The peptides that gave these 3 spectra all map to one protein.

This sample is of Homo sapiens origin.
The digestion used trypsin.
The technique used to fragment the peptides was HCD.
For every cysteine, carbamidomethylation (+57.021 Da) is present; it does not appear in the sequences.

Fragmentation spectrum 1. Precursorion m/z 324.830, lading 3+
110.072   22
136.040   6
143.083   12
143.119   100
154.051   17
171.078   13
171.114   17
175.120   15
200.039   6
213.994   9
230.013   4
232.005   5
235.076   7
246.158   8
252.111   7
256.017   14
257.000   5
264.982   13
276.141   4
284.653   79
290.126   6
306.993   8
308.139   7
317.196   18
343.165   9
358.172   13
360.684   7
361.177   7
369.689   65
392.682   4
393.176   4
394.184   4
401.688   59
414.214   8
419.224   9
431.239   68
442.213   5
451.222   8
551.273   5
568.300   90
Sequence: AVSM[+15.9949]HNAAR (99%)
Peak annotations: 110.072: H immonium | 143.083: internal-AA | 143.119: a2 | 171.114: b2 | 175.120: y1 | 235.076: internal-SM[+15.9949] | 246.158: y2 | 252.111: internal-HN | 276.141: y5-NH3++ | 284.653: y5++ | 317.196: y3 | 358.172: y6++ | 369.689: y7-CH4SO++ | 392.682: y7-H2O++ | 393.176: y7-NH3++ | 394.184: internal-HNAA | 401.688: y7++ | 414.214: y4-NH3 | 419.224: y8-CH4SO++ | 431.239: y4 | 442.213: y8-H2O++ | 451.222: y8++ | 551.273: y5-NH3 | 568.300: y5

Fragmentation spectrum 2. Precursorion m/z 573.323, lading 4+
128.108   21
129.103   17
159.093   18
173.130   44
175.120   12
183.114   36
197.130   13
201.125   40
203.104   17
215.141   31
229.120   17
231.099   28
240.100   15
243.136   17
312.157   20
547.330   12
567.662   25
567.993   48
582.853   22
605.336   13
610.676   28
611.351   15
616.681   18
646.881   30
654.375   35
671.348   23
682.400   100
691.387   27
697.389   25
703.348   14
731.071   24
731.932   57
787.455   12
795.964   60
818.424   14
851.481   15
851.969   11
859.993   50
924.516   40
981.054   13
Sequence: VTELEQQVAQAKTRYSVALR (99%)
Peak annotations: 173.130: a2 | 175.120: y1 | 183.114: b2-H2O | 201.125: b2 | 203.104: internal-TE-CO | 215.141: internal-EL-CO | 231.099: internal-TE | 243.136: internal-EL | 312.157: b3-H2O | 547.330: y9++ | 582.853: y10++ | 616.681: y16+++ | 646.881: y11++ | 654.375: y17+++ | 682.400: y12++ | 691.387: y6-NH3 | 697.389: y18+++ | 731.071: y19+++ | 731.932: y13++ | 787.455: y14-NH3++ | 795.964: y14++ | 851.481: y15-NH3++ | 859.993: y15++ | 924.516: y16++ | 981.054: y17++

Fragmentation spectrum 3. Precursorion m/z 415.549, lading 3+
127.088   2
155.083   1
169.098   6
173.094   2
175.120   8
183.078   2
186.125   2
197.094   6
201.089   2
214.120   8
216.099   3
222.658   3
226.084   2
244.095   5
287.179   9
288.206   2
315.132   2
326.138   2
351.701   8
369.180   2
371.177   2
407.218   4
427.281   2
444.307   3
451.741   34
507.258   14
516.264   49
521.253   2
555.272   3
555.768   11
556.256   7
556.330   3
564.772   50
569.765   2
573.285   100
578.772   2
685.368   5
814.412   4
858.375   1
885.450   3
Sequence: VNEAEEERLR (99%)
Peak annotations: 173.094: internal-EA-CO | 175.120: y1 | 183.078: internal-EA-H2O | 186.125: a2 | 197.094: b2-NH3 | 201.089: internal-EA | 214.120: b2 | 216.099: internal-NE-CO | 222.658: y3++ | 226.084: internal-NE-H2O | 244.095: internal-NE | 287.179: y4++ | 288.206: y2 | 315.132: internal-NEA | 326.138: b3-NH3 | 351.701: y5++ | 407.218: y6-H2O++ | 427.281: y3-NH3 | 444.307: y3 | 451.741: y7++ | 507.258: y8-H2O++ | 516.264: y8++ | 556.330: y4-NH3 | 564.772: y9-NH3++ | 573.285: y9++ | 685.368: y5-NH3 | 814.412: y6-NH3 | 885.450: y7-NH3

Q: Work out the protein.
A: SH3 domain-binding protein 5-like (SH3BP5L, Q7L8J4).

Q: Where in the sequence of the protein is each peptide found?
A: AVSMHNAAR (140-148), VNEAEEERLR (180-189), VTELEQQVAQAKTRYSVALR (243-262).

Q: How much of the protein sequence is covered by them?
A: Sequence coverage: 39/393 residues, 10%.